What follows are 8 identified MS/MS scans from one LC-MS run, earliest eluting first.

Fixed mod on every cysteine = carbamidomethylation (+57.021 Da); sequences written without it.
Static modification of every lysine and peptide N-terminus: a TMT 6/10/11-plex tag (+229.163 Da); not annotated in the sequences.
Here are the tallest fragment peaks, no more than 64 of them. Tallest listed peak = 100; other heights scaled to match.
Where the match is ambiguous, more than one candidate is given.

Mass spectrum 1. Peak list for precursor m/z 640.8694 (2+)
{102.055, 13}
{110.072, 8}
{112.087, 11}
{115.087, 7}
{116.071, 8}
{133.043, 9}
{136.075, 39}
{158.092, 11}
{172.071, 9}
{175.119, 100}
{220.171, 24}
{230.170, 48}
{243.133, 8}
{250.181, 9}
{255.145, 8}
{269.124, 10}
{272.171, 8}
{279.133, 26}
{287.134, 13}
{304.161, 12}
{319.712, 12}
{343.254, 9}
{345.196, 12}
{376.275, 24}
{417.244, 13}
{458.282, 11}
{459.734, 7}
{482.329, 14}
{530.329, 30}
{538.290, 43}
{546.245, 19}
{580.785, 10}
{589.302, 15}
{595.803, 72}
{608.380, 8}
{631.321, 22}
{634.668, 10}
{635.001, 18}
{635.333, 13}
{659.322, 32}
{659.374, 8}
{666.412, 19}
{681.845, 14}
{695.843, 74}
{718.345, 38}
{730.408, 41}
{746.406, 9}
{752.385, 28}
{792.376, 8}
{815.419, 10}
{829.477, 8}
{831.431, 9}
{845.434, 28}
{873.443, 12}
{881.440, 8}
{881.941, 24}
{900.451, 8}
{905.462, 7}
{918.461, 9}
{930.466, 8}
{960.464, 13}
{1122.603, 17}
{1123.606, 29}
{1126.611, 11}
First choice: DCSSLLK
Reliability: 90%
Mods: only the fixed ones
Neutral mass: 1279.724 Da
Labelled peaks:
{102.055, 13} ?
{110.072, 8} ?
{112.087, 11} ?
{115.087, 7} ?
{116.071, 8} ?
{133.043, 9} immonium C(cam)
{136.075, 39} ?
{158.092, 11} ?
{172.071, 9} ?
{175.119, 100} ?
{220.171, 24} ?
{230.170, 48} cleaved tag
{243.133, 8} ?
{250.181, 9} ?
{255.145, 8} ?
{269.124, 10} ?
{272.171, 8} ?
{279.133, 26} ?
{287.134, 13} ?
{304.161, 12} ?
{319.712, 12} ?
{343.254, 9} ?
{345.196, 12} b1
{376.275, 24} y1
{417.244, 13} ?
{458.282, 11} ?
{459.734, 7} ?
{482.329, 14} ?
{530.329, 30} ?
{538.290, 43} ?
{546.245, 19} ?
{580.785, 10} ?
{589.302, 15} ?
{595.803, 72} ?
{608.380, 8} ?
{631.321, 22} ?
{634.668, 10} ?
{635.001, 18} ?
{635.333, 13} ?
{659.322, 32} ?
{659.374, 8} ?
{666.412, 19} ?
{681.845, 14} ?
{695.843, 74} ?
{718.345, 38} ?
{730.408, 41} ?
{746.406, 9} ?
{752.385, 28} ?
{792.376, 8} b5
{815.419, 10} ?
{829.477, 8} ?
{831.431, 9} ?
{845.434, 28} ?
{873.443, 12} ?
{881.440, 8} ?
{881.941, 24} ?
{900.451, 8} ?
{905.462, 7} b6
{918.461, 9} ?
{930.466, 8} ?
{960.464, 13} ?
{1122.603, 17} ?
{1123.606, 29} ?
{1126.611, 11} ?

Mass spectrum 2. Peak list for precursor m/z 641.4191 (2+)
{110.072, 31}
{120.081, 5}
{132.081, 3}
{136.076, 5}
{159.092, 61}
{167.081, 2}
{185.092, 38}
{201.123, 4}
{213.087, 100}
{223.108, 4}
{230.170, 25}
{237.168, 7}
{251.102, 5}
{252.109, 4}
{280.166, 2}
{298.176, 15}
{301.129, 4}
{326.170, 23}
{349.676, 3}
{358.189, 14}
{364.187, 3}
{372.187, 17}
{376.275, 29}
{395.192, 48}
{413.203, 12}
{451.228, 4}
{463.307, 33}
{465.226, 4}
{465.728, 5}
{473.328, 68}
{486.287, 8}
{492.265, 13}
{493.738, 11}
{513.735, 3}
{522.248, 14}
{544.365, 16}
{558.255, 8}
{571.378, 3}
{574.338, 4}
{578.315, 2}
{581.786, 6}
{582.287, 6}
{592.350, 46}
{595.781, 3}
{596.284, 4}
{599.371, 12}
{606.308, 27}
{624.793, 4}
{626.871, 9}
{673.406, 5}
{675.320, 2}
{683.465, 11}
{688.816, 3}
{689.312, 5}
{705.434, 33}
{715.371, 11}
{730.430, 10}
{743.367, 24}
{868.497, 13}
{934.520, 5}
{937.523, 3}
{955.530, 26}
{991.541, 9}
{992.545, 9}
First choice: ANAIPLPK
Reliability: 90%
Mods: only the fixed ones
Neutral mass: 1280.824 Da
Labelled peaks:
{110.072, 31} ?
{120.081, 5} ?
{132.081, 3} ?
{136.076, 5} ?
{159.092, 61} ?
{167.081, 2} ?
{185.092, 38} ?
{201.123, 4} ?
{213.087, 100} ?
{223.108, 4} ?
{230.170, 25} cleaved tag
{237.168, 7} ?
{251.102, 5} ?
{252.109, 4} ?
{280.166, 2} ?
{298.176, 15} ?
{301.129, 4} ?
{326.170, 23} ?
{349.676, 3} ?
{358.189, 14} ?
{364.187, 3} ?
{372.187, 17} ?
{376.275, 29} y1
{395.192, 48} ?
{413.203, 12} ?
{451.228, 4} ?
{463.307, 33} ?
{465.226, 4} ?
{465.728, 5} ?
{473.328, 68} y2
{486.287, 8} b3
{492.265, 13} ?
{493.738, 11} ?
{513.735, 3} ?
{522.248, 14} ?
{544.365, 16} ?
{558.255, 8} ?
{571.378, 3} a4
{574.338, 4} ?
{578.315, 2} ?
{581.786, 6} ?
{582.287, 6} ?
{592.350, 46} ?
{595.781, 3} ?
{596.284, 4} ?
{599.371, 12} b4
{606.308, 27} ?
{624.793, 4} ?
{626.871, 9} ?
{673.406, 5} ?
{675.320, 2} ?
{683.465, 11} y4
{688.816, 3} ?
{689.312, 5} ?
{705.434, 33} ?
{715.371, 11} ?
{730.430, 10} ?
{743.367, 24} ?
{868.497, 13} ?
{934.520, 5} ?
{937.523, 3} ?
{955.530, 26} ?
{991.541, 9} ?
{992.545, 9} ?
Looks chimeric with: FDNHWGGFGEAPK [z=3] - 492.265 b2, 544.365 y3, 606.308 b3, 673.406 y4, 730.430 y5, 743.367 b4, 934.520 y7, 991.541 y8

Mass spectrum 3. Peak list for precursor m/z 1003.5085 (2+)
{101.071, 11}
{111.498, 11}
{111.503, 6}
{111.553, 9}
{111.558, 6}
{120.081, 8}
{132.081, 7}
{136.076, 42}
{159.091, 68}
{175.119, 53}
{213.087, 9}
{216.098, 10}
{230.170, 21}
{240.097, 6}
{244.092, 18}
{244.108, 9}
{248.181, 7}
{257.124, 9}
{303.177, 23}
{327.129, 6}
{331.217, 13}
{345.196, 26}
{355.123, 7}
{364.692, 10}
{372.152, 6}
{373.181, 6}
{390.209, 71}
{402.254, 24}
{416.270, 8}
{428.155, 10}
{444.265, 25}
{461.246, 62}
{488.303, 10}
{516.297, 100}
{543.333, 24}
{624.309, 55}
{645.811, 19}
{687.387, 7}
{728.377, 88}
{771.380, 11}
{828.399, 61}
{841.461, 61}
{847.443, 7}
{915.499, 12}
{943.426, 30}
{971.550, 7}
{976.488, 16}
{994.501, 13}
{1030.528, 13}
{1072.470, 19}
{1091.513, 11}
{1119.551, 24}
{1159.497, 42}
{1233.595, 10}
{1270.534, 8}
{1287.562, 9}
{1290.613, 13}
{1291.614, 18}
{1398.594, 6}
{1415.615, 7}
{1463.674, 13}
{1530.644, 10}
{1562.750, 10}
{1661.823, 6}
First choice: DVVGSLDDETMVQVNR
Reliability: 99%
Mods: only the fixed ones
Neutral mass: 2005.002 Da
Labelled peaks:
{101.071, 11} immonium Q
{111.498, 11} ?
{111.503, 6} ?
{111.553, 9} ?
{111.558, 6} ?
{120.081, 8} ?
{132.081, 7} ?
{136.076, 42} ?
{159.091, 68} ?
{175.119, 53} y1
{213.087, 9} ?
{216.098, 10} ?
{230.170, 21} cleaved tag
{240.097, 6} ?
{244.092, 18} ?
{244.108, 9} ?
{248.181, 7} ?
{257.124, 9} ?
{303.177, 23} ?
{327.129, 6} ?
{331.217, 13} ?
{345.196, 26} b1
{355.123, 7} ?
{364.692, 10} ?
{372.152, 6} ?
{373.181, 6} ?
{390.209, 71} ?
{402.254, 24} ?
{416.270, 8} a2
{428.155, 10} ?
{444.265, 25} b2
{461.246, 62} ?
{488.303, 10} ?
{516.297, 100} ?
{543.333, 24} b3
{624.309, 55} ?
{645.811, 19} ?
{687.387, 7} b5
{728.377, 88} ?
{771.380, 11} ?
{828.399, 61} ?
{841.461, 61} ?
{847.443, 7} y7
{915.499, 12} b7
{943.426, 30} ?
{971.550, 7} ?
{976.488, 16} y8
{994.501, 13} p-H2O++
{1030.528, 13} b8
{1072.470, 19} ?
{1091.513, 11} y9
{1119.551, 24} ?
{1159.497, 42} ?
{1233.595, 10} ?
{1270.534, 8} ?
{1287.562, 9} ?
{1290.613, 13} ?
{1291.614, 18} ?
{1398.594, 6} ?
{1415.615, 7} ?
{1463.674, 13} y13
{1530.644, 10} ?
{1562.750, 10} y14
{1661.823, 6} y15

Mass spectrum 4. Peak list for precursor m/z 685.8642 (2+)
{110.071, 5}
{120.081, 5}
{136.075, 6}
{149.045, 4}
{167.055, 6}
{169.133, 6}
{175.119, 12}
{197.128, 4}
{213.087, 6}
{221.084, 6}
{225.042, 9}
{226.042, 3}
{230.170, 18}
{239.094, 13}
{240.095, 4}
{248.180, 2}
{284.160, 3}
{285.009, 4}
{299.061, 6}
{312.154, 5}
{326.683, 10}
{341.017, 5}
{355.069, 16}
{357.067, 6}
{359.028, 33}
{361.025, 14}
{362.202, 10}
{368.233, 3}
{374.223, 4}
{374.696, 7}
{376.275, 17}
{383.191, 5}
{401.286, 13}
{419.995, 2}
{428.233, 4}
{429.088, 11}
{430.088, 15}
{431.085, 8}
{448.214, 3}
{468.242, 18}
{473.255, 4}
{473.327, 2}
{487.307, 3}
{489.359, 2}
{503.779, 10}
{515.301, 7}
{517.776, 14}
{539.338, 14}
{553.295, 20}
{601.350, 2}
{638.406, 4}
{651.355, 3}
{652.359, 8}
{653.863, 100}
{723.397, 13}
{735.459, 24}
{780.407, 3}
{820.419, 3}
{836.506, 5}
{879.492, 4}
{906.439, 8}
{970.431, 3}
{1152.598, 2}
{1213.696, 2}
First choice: M[Oxidation]DLSYDLLR
Reliability: 90%
Mods: oxidation on M1
Neutral mass: 1369.714 Da
Labelled peaks:
{110.071, 5} ?
{120.081, 5} ?
{136.075, 6} immonium Y
{149.045, 4} ?
{167.055, 6} ?
{169.133, 6} ?
{175.119, 12} y1
{197.128, 4} ?
{213.087, 6} ?
{221.084, 6} ?
{225.042, 9} ?
{226.042, 3} ?
{230.170, 18} cleaved tag
{239.094, 13} ?
{240.095, 4} ?
{248.180, 2} ?
{284.160, 3} ?
{285.009, 4} ?
{299.061, 6} ?
{312.154, 5} ?
{326.683, 10} ?
{341.017, 5} ?
{355.069, 16} ?
{357.067, 6} ?
{359.028, 33} ?
{361.025, 14} ?
{362.202, 10} ?
{368.233, 3} ?
{374.223, 4} ?
{374.696, 7} y6-H2O++
{376.275, 17} ?
{383.191, 5} ?
{401.286, 13} y3
{419.995, 2} ?
{428.233, 4} b2-CH4SO
{429.088, 11} ?
{430.088, 15} ?
{431.085, 8} ?
{448.214, 3} ?
{468.242, 18} ?
{473.255, 4} ?
{473.327, 2} ?
{487.307, 3} ?
{489.359, 2} ?
{503.779, 10} ?
{515.301, 7} ?
{517.776, 14} ?
{539.338, 14} ?
{553.295, 20} ?
{601.350, 2} ?
{638.406, 4} ?
{651.355, 3} ?
{652.359, 8} ?
{653.863, 100} p-CH4SO++
{723.397, 13} ?
{735.459, 24} ?
{780.407, 3} ?
{820.419, 3} ?
{836.506, 5} ?
{879.492, 4} y7
{906.439, 8} b6-CH4SO
{970.431, 3} b6
{1152.598, 2} ?
{1213.696, 2} ?

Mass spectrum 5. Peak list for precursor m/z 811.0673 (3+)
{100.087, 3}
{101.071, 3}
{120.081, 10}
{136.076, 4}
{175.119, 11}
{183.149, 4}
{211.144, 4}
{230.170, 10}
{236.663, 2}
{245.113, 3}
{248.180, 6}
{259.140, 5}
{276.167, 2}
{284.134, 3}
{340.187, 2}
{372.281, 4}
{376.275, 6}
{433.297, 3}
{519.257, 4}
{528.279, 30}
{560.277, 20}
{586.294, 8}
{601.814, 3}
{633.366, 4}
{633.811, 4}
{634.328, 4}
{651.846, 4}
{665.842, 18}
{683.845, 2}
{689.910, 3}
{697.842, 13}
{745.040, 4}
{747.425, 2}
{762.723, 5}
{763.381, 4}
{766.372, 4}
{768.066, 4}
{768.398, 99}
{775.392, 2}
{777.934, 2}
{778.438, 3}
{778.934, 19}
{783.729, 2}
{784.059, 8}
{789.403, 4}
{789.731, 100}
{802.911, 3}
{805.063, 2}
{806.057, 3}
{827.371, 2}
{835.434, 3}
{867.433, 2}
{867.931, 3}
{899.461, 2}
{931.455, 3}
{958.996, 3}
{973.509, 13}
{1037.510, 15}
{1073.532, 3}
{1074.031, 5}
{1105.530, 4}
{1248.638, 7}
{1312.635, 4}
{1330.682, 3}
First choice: M[Oxidation]LRPTCDFQPLEQFM[Oxidation]TR
Reliability: 99%
Mods: oxidation on M1 and oxidation on M15
Neutral mass: 2430.180 Da
Labelled peaks:
{100.087, 3} ?
{101.071, 3} immonium Q
{120.081, 10} immonium F
{136.076, 4} ?
{175.119, 11} y1
{183.149, 4} ?
{211.144, 4} ?
{230.170, 10} cleaved tag
{236.663, 2} ?
{245.113, 3} ?
{248.180, 6} ?
{259.140, 5} y2-NH3
{276.167, 2} y2
{284.134, 3} ?
{340.187, 2} ?
{372.281, 4} ?
{376.275, 6} ?
{433.297, 3} ?
{519.257, 4} y8++
{528.279, 30} ?
{560.277, 20} b7++
{586.294, 8} ?
{601.814, 3} ?
{633.366, 4} ?
{633.811, 4} b8++
{634.328, 4} y5-CH4SO
{651.846, 4} ?
{665.842, 18} ?
{683.845, 2} ?
{689.910, 3} ?
{697.842, 13} b9++
{745.040, 4} ?
{747.425, 2} ?
{762.723, 5} ?
{763.381, 4} ?
{766.372, 4} ?
{768.066, 4} ?
{768.398, 99} ?
{775.392, 2} ?
{777.934, 2} ?
{778.438, 3} ?
{778.934, 19} ?
{783.729, 2} ?
{784.059, 8} ?
{789.403, 4} ?
{789.731, 100} p-CH4SO+++
{802.911, 3} b11++
{805.063, 2} p-H2O+++
{806.057, 3} ?
{827.371, 2} y6
{835.434, 3} ?
{867.433, 2} b12++
{867.931, 3} b12++ 13C
{899.461, 2} ?
{931.455, 3} b13++
{958.996, 3} ?
{973.509, 13} y8-CH4SO
{1037.510, 15} y8
{1073.532, 3} ?
{1074.031, 5} ?
{1105.530, 4} ?
{1248.638, 7} y10-CH4SO
{1312.635, 4} y10
{1330.682, 3} b9-CH4SO

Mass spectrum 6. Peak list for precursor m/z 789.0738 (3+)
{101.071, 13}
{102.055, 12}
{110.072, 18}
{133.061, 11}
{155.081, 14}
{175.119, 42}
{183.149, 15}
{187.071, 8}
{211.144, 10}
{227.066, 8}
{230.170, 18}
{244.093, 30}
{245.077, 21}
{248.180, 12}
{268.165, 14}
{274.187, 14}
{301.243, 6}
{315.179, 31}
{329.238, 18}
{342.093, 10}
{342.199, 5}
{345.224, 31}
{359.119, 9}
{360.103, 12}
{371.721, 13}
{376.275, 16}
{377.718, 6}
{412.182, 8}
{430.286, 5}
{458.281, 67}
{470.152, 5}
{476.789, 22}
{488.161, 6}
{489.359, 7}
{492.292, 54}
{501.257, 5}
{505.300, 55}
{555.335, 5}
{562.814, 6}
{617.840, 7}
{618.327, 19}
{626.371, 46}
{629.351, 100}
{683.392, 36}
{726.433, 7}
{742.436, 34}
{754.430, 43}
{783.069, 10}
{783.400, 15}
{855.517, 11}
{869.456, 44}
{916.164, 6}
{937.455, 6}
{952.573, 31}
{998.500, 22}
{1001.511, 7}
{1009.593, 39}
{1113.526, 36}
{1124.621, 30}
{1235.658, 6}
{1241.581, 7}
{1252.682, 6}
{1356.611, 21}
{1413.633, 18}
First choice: VEPAGADEDQDGPLIHFAVR
Reliability: 99%
Mods: only the fixed ones
Neutral mass: 2364.200 Da
Labelled peaks:
{101.071, 13} immonium Q
{102.055, 12} immonium E
{110.072, 18} immonium H
{133.061, 11} ?
{155.081, 14} int(GP)
{175.119, 42} y1
{183.149, 15} int(PL-CO)
{187.071, 8} int(AD)
{211.144, 10} int(PL)
{227.066, 8} int(DE-H2O)
{230.170, 18} cleaved tag
{244.093, 30} int(DQ)
{245.077, 21} int(DE)
{248.180, 12} ?
{268.165, 14} int(GPL)
{274.187, 14} y2
{301.243, 6} a1
{315.179, 31} y5++
{329.238, 18} b1
{342.093, 10} int(DED-H2O)
{342.199, 5} ?
{345.224, 31} y3
{359.119, 9} int(DQD)
{360.103, 12} int(DED)
{371.721, 13} y6++
{376.275, 16} ?
{377.718, 6} ?
{412.182, 8} int(PAGAD)
{430.286, 5} a2
{458.281, 67} b2
{470.152, 5} ?
{476.789, 22} y8++
{488.161, 6} int(DEDQ)
{489.359, 7} ?
{492.292, 54} y4
{501.257, 5} ?
{505.300, 55} y9++
{555.335, 5} b3
{562.814, 6} y10++
{617.840, 7} y11-H2O++
{618.327, 19} y11-NH3++
{626.371, 46} b4
{629.351, 100} y5
{683.392, 36} b5
{726.433, 7} a6
{742.436, 34} y6
{754.430, 43} b6
{783.069, 10} p-H2O+++
{783.400, 15} p-NH3+++
{855.517, 11} y7
{869.456, 44} b7
{916.164, 6} ?
{937.455, 6} b16++
{952.573, 31} y8
{998.500, 22} b8
{1001.511, 7} ?
{1009.593, 39} y9
{1113.526, 36} b9
{1124.621, 30} y10
{1235.658, 6} y11-NH3
{1241.581, 7} b10
{1252.682, 6} y11
{1356.611, 21} b11
{1413.633, 18} b12

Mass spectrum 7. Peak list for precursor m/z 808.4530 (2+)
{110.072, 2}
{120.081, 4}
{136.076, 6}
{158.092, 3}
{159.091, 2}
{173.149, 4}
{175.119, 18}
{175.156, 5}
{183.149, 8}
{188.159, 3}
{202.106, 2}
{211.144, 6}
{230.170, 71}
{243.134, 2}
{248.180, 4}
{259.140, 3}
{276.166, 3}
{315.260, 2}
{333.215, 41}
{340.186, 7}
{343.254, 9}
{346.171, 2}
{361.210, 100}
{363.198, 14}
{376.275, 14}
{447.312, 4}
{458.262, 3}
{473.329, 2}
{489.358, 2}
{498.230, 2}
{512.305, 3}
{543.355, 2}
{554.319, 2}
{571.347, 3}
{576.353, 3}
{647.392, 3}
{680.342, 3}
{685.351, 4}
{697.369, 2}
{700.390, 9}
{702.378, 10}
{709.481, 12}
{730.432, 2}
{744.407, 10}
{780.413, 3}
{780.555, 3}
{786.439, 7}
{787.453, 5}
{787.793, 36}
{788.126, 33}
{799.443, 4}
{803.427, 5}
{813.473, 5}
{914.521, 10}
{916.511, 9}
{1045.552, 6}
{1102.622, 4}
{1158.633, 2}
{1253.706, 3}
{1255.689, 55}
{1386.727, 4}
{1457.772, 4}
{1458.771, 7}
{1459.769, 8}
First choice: MPIELTPLESTR
Reliability: 99%
Mods: only the fixed ones
Neutral mass: 1614.891 Da
Labelled peaks:
{110.072, 2} ?
{120.081, 4} ?
{136.076, 6} ?
{158.092, 3} y1-NH3
{159.091, 2} ?
{173.149, 4} ?
{175.119, 18} y1
{175.156, 5} ?
{183.149, 8} int(PI-CO)
{188.159, 3} ?
{202.106, 2} ?
{211.144, 6} int(PI)
{230.170, 71} cleaved tag
{243.134, 2} int(IE)
{248.180, 4} ?
{259.140, 3} y2-NH3
{276.166, 3} y2
{315.260, 2} ?
{333.215, 41} a1
{340.186, 7} int(PIE)
{343.254, 9} ?
{346.171, 2} y3-NH3
{361.210, 100} b1
{363.198, 14} y3
{376.275, 14} ?
{447.312, 4} ?
{458.262, 3} b2
{473.329, 2} ?
{489.358, 2} ?
{498.230, 2} ?
{512.305, 3} ?
{543.355, 2} a3
{554.319, 2} int(PIELT)
{571.347, 3} b3
{576.353, 3} ?
{647.392, 3} ?
{680.342, 3} ?
{685.351, 4} y6-NH3
{697.369, 2} ?
{700.390, 9} b4
{702.378, 10} y6
{709.481, 12} ?
{730.432, 2} ?
{744.407, 10} ?
{780.413, 3} ?
{780.555, 3} ?
{786.439, 7} ?
{787.453, 5} ?
{787.793, 36} ?
{788.126, 33} ?
{799.443, 4} p-H2O++
{803.427, 5} y7
{813.473, 5} b5
{914.521, 10} b6
{916.511, 9} y8
{1045.552, 6} y9
{1102.622, 4} ?
{1158.633, 2} y10
{1253.706, 3} b9
{1255.689, 55} y11
{1386.727, 4} ?
{1457.772, 4} ?
{1458.771, 7} ?
{1459.769, 8} ?

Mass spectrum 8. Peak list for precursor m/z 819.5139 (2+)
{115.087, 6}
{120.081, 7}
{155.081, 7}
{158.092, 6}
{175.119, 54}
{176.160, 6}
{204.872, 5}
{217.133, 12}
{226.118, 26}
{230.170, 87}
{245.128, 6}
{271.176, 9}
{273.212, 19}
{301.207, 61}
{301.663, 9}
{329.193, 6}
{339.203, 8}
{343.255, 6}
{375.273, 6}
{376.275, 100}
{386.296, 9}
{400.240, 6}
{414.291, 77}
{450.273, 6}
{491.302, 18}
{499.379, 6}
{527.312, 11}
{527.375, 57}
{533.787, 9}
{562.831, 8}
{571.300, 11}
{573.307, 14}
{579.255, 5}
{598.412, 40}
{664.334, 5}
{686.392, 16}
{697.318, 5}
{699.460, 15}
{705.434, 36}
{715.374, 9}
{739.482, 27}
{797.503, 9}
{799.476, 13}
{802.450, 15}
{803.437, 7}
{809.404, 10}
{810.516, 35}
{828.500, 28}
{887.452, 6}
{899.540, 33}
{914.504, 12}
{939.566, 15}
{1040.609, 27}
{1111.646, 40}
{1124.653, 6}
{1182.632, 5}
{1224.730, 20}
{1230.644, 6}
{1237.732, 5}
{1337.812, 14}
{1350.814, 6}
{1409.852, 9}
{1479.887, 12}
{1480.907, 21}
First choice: ALLATEAPGALILR
Reliability: 99%
Mods: only the fixed ones
Neutral mass: 1637.013 Da
Labelled peaks:
{115.087, 6} ?
{120.081, 7} ?
{155.081, 7} int(PG)
{158.092, 6} y1-NH3
{175.119, 54} y1
{176.160, 6} ?
{204.872, 5} ?
{217.133, 12} ?
{226.118, 26} int(APG)
{230.170, 87} cleaved tag
{245.128, 6} ?
{271.176, 9} y2-NH3
{273.212, 19} a1
{301.207, 61} b1
{301.663, 9} ?
{329.193, 6} ?
{339.203, 8} int(PGAL)
{343.255, 6} ?
{375.273, 6} ?
{376.275, 100} ?
{386.296, 9} a2
{400.240, 6} ?
{414.291, 77} b2
{450.273, 6} ?
{491.302, 18} ?
{499.379, 6} a3
{527.312, 11} ?
{527.375, 57} b3
{533.787, 9} ?
{562.831, 8} ?
{571.300, 11} ?
{573.307, 14} ?
{579.255, 5} ?
{598.412, 40} b4
{664.334, 5} ?
{686.392, 16} ?
{697.318, 5} ?
{699.460, 15} b5
{705.434, 36} ?
{715.374, 9} ?
{739.482, 27} y7
{797.503, 9} ?
{799.476, 13} ?
{802.450, 15} ?
{803.437, 7} ?
{809.404, 10} ?
{810.516, 35} y8
{828.500, 28} b6
{887.452, 6} ?
{899.540, 33} b7
{914.504, 12} ?
{939.566, 15} y9
{1040.609, 27} y10
{1111.646, 40} y11
{1124.653, 6} b10
{1182.632, 5} ?
{1224.730, 20} y12
{1230.644, 6} ?
{1237.732, 5} b11
{1337.812, 14} y13
{1350.814, 6} b12
{1409.852, 9} ?
{1479.887, 12} ?
{1480.907, 21} ?
Looks chimeric with: DLDLIDSTGAM[Oxidation]MTASLADAM[Oxidation]R [z=3] - 573.307 b3, 579.255 y5, 686.392 b4, 799.476 b5, 914.504 b6, 1230.644 b10

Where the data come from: This sample is of Oceanidesulfovibrio marinus origin. Sample details: run type: fraction series; strain: CS1; material: cells. The proteins were cleaved with trypsin. The instrument in this experiment was Q Exactive Plus; ions were fragmented by HCD.